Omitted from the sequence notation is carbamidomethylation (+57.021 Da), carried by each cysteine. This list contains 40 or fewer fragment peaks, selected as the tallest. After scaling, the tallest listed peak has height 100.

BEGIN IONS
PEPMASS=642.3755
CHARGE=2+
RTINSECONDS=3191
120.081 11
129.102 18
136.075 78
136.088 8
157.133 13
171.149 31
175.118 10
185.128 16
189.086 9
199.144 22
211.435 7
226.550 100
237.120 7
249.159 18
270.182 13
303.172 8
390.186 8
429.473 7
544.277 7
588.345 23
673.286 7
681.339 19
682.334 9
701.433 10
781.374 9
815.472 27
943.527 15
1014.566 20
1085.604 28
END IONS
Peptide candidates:
- VVAAQNIAASLAR | near certain
Modifications: none | Molecular formula: C55H98N18O17 | Monoisotopic mass: 1282.7357 Da | Error: +0.6 ppm | Explained intensity: 36% | Backbone bonds with an ion: 7 of 12
Fragment matches: a2 171.149 | y1 175.118 | b2 199.144 | b3 270.182 | y6 588.345 | y7 701.433 | y8 815.472 | y9 943.527 | y10 1014.566 | y11 1085.604

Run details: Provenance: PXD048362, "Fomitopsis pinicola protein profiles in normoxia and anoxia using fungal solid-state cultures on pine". The sample was obtained from Fomitopsis pinicola. Peptides were generated by digestion with trypsin. The spectra were recorded on Orbitrap Exploris 480.